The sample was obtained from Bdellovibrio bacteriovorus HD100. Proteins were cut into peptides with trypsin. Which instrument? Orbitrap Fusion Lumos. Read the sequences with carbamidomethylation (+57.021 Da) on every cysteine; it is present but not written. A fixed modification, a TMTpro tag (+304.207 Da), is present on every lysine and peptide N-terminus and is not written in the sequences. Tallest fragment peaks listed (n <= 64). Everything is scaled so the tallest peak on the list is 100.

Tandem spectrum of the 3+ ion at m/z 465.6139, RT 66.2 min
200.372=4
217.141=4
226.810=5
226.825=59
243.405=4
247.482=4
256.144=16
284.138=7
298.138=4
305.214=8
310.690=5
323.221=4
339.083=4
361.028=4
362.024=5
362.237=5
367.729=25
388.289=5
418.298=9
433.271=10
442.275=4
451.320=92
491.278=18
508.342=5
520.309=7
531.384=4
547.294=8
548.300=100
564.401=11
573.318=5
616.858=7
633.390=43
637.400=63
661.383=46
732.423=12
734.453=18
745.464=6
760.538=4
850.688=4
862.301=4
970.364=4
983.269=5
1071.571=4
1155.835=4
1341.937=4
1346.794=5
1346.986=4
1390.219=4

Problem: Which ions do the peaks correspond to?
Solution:
451.32,y(1)
637.40,y(2)
734.45,y(3)
367.73,y(3)^2
362.24,b(1)
491.28,b(2)
548.30,b(3)
661.38,b(4)
310.69,y(2)-NH3^2
520.31,a(3)
633.39,a(4)
256.14,internal-PW-CO
284.14,internal-PW
305.21,whole tag

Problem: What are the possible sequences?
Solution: GEGIPWK
Estimated confidence: high

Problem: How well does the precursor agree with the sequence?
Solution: The calculated m/z is 465.6144, so the error is -1.2 ppm.

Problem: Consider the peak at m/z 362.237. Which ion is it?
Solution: At m/z 362.237: b(1), corresponding to the first residue (G), charge 1+.

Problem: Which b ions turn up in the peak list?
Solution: b1, b2, b3 and b4.